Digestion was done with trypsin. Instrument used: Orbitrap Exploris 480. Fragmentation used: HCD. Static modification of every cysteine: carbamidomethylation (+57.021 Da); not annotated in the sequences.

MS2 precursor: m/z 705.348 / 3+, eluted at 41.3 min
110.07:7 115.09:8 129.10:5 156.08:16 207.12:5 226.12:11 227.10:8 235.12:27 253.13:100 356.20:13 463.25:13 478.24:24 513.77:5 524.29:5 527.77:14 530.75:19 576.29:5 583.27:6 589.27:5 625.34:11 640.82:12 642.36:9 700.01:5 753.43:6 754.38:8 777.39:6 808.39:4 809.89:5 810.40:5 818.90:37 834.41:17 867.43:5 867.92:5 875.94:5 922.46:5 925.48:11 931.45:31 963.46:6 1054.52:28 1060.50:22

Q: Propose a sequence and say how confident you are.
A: AGARPATKGDEPEGGLEPQPH, probability 0.99

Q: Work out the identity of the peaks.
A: y2 at 253.13; b17(2+) at 818.90; b19(2+) at 931.45; b11 at 1054.52; y2-18 at 235.12; y4 at 478.24; y10 at 1060.50; y10(2+) at 530.75; y8 at 834.41; y1 at 156.08; b11(2+) at 527.77; b10(2+) at 463.25; b4 at 356.20; b13(2+) at 640.82; b10 at 925.48; b7 at 625.34; internal PQ at 226.12; b16(2+) at 754.38; internal EP at 227.10; immonium H at 110.07; internal PEGGLE at 583.27; y7 at 777.39; y9 at 963.46; b8 at 753.43; b17-18(2+) at 809.89; b12(2+) at 576.29; y5-18 at 589.27; b6 at 524.29; b18(2+) at 867.43

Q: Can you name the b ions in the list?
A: b4, b6, b7, b8, b10, b11, b12, b13, b16, b17, b18 and b19.

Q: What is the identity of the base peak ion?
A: The ion y2 accounts for m/z 253.13: the last 2 residues (PH), charge 1+.

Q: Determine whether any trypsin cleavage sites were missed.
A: The number of missed sites is 1: after K8.

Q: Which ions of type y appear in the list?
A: y1, y2, y4, y7, y8, y9 and y10.